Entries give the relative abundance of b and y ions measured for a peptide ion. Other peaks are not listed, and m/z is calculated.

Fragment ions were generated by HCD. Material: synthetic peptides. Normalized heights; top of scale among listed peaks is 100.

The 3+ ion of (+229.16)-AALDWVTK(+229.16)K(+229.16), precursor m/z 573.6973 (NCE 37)
301.207 (30) b1 | 367.270 (7) y2++ | 372.244 (26) b2 | 376.276 (44) y1 | 417.794 (20) y3++ |
467.328 (10) y4++ | 485.328 (13) b3 | 560.368 (100) y5++ | 600.355 (66) b4 | 617.882 (10) y6++ |
672.408 (5) b8++ | 674.424 (7) y7++ | 709.942 (13) y8++ | 733.534 (3) y2 | 786.435 (8) b5 |
834.581 (9) y3 | 885.503 (5) b6 | 933.650 (3) y4 | 986.551 (1) b7 | 1119.729 (1) y5 |
1234.756 (2) y6

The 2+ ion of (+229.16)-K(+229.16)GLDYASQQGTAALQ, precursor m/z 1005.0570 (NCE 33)
147.076 (22) y1 | 260.160 (15) y2 | 331.198 (3) y3 | 402.235 (2) y4 | 587.428 (10) b1 |
597.350 (6) b7++ | 661.379 (22) b8++ | 725.409 (41) b9++ | 753.919 (34) b10++ | 757.534 (4) b3 |
804.443 (67) b11++ | 839.962 (79) b12++ | 872.561 (29) b4 | 875.480 (100) b13++ | 932.022 (26) b14++ |
1035.624 (9) b5 | 1106.661 (12) b6 | 1193.693 (7) b7 | 1321.752 (8) b8 | 1449.810 (4) b9

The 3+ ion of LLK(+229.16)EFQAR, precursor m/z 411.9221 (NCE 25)
175.119 (17) y1 | 227.175 (10) b2 | 246.156 (3) y2 | 292.720 (8) b3++ | 357.242 (2) b4++ |
374.215 (16) y3 | 504.295 (100) y6++ | 521.283 (16) y4 | 560.837 (35) y7++ | 584.433 (4) b3 |
650.326 (20) y5 | 713.476 (1) b4

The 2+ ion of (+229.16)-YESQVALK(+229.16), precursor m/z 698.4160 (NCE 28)
376.276 (100) y1 | 393.234 (53) b1 | 489.360 (50) y2 | 522.276 (63) b2 | 560.397 (69) y3 |
609.308 (20) b3 | 659.465 (37) y4 | 737.367 (42) b4 | 787.524 (14) y5 | 836.435 (41) b5 |
874.556 (37) y6 | 907.472 (31) b6 | 1003.599 (25) y7 | 1020.556 (24) b7

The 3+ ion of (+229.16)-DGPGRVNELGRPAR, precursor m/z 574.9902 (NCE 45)
172.108 (26) y3++ | 175.119 (96) y1 | 246.156 (5) y2 | 335.211 (17) y6++ | 343.209 (59) y3 |
345.197 (100) b1 | 356.701 (27) b5++ | 402.219 (77) b2 | 406.235 (2) b6++ | 456.754 (4) y8++ |
463.256 (14) b7++ | 499.271 (20) b3 | 506.288 (6) y9++ | 527.778 (42) b8++ | 556.293 (38) b4 |
584.320 (11) b9++ | 612.830 (32) b10++ | 661.376 (10) y12++ | 689.887 (18) y13++ | 690.881 (5) b11++ |
712.394 (2) b5 | 739.407 (12) b12++ | 774.926 (15) b13++ | 798.458 (2) y7 | 912.501 (5) y8 |
925.505 (2) b7 | 1011.569 (7) y9 | 1054.548 (4) b8 | 1224.692 (6) y11